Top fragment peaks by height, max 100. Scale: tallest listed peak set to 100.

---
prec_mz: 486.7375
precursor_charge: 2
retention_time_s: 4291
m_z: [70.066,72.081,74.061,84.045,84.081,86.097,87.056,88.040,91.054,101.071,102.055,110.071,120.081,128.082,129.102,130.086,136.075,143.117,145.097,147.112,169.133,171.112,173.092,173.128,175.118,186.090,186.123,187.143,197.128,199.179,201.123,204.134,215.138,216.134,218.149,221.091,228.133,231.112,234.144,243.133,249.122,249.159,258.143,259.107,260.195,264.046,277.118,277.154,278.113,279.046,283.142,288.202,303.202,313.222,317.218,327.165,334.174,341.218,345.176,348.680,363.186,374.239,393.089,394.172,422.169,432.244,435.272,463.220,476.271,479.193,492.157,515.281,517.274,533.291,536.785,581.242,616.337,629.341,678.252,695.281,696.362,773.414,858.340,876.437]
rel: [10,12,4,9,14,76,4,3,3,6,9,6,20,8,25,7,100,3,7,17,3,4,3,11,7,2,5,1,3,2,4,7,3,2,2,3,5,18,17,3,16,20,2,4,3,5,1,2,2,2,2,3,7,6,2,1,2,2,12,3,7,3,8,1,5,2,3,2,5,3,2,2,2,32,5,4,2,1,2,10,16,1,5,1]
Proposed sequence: EFYGLESK, probability 0.99
Formula: C45H65N9O15
Precursor error: +0.4 ppm
Explained intensity: 63%
Bond coverage: 6 of 7
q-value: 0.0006
Order not fixed by the main ion series: E1-F2
Fragment matches: 136.075 -> Imm-Y | 86.097 -> Imm-L/I | 533.291 -> y5 | 129.102 -> y1-H2O | 120.081 -> Imm-F | 234.144 -> y2 | 147.112 -> y1 | 249.122 -> a2 | 696.362 -> y6 | 84.081 -> Imm-K-NH3 | 345.176 -> y3-H2O | 84.045 -> Imm-E-H2O | 102.055 -> a1 | 363.186 -> y3 | 130.086 -> y1-NH3 | 422.169 -> b3-H2O | 476.271 -> y4 | 171.112 -> int(GL) | 259.107 -> b2-H2O | 479.193 -> b4-H2O | 143.117 -> int(GL-CO) | 221.091 -> int(YG) | 243.133 -> int(LE) | 215.138 -> int(LE-CO) | 348.680 -> y6 2+ | 216.134 -> y2-H2O | 258.143 -> y5-H2O 2+ | 334.174 -> int(YGL) | 515.281 -> y5-H2O | 463.220 -> int(YGLE) | 277.118 -> b2

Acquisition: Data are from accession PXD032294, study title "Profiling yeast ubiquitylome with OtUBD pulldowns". This one is from Saccharomyces cerevisiae. Recorded for this sample: material: whole cell lysate, affinity pulldown eluate; medium: YPD; time: mid-exponential phase. Proteolysis: trypsin. Acquisition was done on Q Exactive.